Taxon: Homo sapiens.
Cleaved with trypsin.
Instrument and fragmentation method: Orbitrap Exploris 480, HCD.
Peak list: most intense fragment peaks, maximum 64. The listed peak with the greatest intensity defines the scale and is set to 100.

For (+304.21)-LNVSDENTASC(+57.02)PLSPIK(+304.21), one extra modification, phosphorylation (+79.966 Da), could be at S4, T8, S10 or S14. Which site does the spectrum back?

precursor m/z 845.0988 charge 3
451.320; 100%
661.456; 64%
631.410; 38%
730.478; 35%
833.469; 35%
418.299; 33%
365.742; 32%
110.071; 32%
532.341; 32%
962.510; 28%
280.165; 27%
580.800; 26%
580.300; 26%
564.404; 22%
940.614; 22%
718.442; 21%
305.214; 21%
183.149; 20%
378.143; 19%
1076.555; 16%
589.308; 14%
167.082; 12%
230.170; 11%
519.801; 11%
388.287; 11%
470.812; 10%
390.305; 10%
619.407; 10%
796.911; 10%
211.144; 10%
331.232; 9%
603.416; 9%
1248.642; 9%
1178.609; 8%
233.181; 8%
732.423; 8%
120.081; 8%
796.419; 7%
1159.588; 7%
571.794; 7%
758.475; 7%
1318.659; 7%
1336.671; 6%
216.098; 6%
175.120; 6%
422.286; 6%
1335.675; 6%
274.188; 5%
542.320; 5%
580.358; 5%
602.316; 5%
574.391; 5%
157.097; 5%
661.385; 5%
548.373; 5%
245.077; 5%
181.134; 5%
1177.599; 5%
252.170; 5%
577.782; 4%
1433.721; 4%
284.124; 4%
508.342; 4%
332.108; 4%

The peptide is (+304.21)-LNVSDENTASC(+57.02)PLS(+79.97)PIK(+304.21); the site is S14. The modification must be on S14, not on S10, to fit y(6)(2+) at 519.801 and b(10) at 1335.675. S14 accounts for y(6)(2+) at 519.801, b(9) at 1248.642 and b(10) at 1335.675, which T8 cannot do. Supporting ion data: b(4) at 718.442, b(5) at 833.469 and b(6) at 962.510. Fit: S14, not S4.

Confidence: 99%
Labelled peaks:
y(1) 451.320
y(2) 564.404
y(3) 661.456
y(3)(2+) 331.232
y(6)(2+) 519.801
b(1) 418.299
b(2) 532.341
b(3) 631.410
b(4) 718.442
b(5) 833.469
b(6) 962.510
b(7) 1076.555
b(8) 1177.599
b(9) 1248.642
b(10) 1335.675
y(4)-H3PO4 730.478
y(4)-H3PO4(2+) 365.742
y(5)-H3PO4(2+) 422.286
y(6)-H3PO4 940.614
y(6)-H3PO4(2+) 470.812
b(8)-H2O 1159.588
a(1) 390.305
a(3) 603.416
PL-CO internal 183.149
PL internal 211.144
NT internal 216.098
DE internal 245.077
SDE internal 332.108
PLS(+79.97) internal 378.143
intact tag 305.214
b(10) 13C 1336.671